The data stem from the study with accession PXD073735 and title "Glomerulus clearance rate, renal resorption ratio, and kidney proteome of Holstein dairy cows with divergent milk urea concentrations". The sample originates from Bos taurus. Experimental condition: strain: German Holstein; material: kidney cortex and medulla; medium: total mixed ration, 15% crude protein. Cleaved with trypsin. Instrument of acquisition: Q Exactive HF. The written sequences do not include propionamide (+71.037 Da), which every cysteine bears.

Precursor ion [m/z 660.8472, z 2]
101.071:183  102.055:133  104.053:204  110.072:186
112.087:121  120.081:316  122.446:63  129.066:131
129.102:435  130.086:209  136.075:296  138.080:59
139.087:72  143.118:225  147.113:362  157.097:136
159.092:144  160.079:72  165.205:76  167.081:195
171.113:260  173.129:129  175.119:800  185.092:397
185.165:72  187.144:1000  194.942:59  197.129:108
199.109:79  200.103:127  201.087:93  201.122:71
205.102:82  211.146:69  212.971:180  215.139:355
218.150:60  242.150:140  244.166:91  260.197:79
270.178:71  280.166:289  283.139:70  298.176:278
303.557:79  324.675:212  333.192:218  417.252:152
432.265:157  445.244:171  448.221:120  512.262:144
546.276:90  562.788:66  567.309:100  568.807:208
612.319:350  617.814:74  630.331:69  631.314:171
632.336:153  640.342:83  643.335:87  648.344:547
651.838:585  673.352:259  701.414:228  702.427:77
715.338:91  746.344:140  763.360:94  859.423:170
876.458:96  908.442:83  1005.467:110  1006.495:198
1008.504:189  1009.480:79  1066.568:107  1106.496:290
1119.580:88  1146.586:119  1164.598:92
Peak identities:
- 175.119: y1
- 432.265: y3
- 648.344: y5
- 324.675: y5++
- 763.360: y6
- 876.458: y7
- 512.262: y8++
- 568.807: y9++
- 612.319: y10++
- 185.092: b2
- 298.176: b3
- 445.244: b4
- 673.352: b6
- 1146.586: b10
- 630.331: y5-H2O
- 631.314: y5-NH3
- 746.344: y6-NH3
- 859.423: y7-NH3
- 1006.495: y8-NH3
- 1119.580: y9-NH3
- 167.081: b2-H2O
- 280.166: b3-H2O
- 157.097: a2
- 270.178: a3
- 417.252: a4
- 651.838: precursor-H2O++
- 173.129: internal SI-CO
- 201.122: internal SI
- 102.055: immonium E
- 112.087: immonium R-NH3
- 120.081: immonium F
Potential peptides:
  PSIFLDSETRR (prob. 99%)
Mods: none; Formula: C57H93N17O19; Calculated monoisotopic mass: 1319.6834 Da; Precursor error: -2.7 ppm; Bond coverage: 8 of 10; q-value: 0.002; From protein: Propionyl-CoA carboxylase alpha chain, mitochondrial (PCCA, A0A3Q1LYL5); Location: 304-314; Species: Bos taurus; Measured neutral mass: 1319.680 Da; Order not shown by the fragments: S7-E8, T9-R10